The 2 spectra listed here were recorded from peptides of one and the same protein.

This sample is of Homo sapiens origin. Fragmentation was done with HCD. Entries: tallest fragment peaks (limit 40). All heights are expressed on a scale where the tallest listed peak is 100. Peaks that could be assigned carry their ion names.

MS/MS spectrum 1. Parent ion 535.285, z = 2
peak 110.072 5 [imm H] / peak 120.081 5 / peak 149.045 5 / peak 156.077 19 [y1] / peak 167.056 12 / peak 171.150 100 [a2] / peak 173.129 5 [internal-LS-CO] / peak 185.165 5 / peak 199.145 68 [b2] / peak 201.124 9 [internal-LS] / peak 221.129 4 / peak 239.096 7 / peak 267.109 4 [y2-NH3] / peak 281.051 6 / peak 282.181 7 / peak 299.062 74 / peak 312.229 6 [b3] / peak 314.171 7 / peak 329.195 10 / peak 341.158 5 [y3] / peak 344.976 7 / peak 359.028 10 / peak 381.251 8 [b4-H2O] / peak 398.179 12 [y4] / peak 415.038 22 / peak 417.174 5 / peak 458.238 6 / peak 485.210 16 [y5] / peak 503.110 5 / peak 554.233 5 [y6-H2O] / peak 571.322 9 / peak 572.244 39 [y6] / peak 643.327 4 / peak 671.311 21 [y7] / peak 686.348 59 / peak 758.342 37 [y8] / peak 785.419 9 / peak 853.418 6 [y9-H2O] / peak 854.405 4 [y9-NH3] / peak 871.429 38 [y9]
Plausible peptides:
1. VVLSVSSGGQH (prob. 99%)

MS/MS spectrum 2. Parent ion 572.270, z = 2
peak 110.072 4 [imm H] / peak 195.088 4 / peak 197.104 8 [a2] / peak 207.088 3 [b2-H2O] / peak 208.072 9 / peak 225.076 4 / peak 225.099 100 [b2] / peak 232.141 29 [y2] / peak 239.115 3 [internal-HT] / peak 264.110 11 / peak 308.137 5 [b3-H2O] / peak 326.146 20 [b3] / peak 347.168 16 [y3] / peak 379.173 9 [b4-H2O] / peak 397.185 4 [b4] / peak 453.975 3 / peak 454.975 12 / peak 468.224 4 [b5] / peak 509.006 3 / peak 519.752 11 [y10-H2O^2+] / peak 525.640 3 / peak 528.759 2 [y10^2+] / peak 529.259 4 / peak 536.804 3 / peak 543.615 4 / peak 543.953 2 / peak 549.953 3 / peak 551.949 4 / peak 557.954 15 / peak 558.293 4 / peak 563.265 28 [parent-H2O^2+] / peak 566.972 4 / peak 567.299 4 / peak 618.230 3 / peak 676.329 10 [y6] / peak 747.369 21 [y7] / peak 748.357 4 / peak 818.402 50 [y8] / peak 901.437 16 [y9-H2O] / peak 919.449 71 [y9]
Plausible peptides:
1. SHTAALTDDGR (prob. 90%)

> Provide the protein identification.
Regulator of chromosome condensation (RCC1, P18754).

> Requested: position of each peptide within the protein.
SHTAALTDDGR (129-139), VVLSVSSGGQH (400-410).

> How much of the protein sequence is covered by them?
The peptides include 22 of the 421 residues of the protein (5%).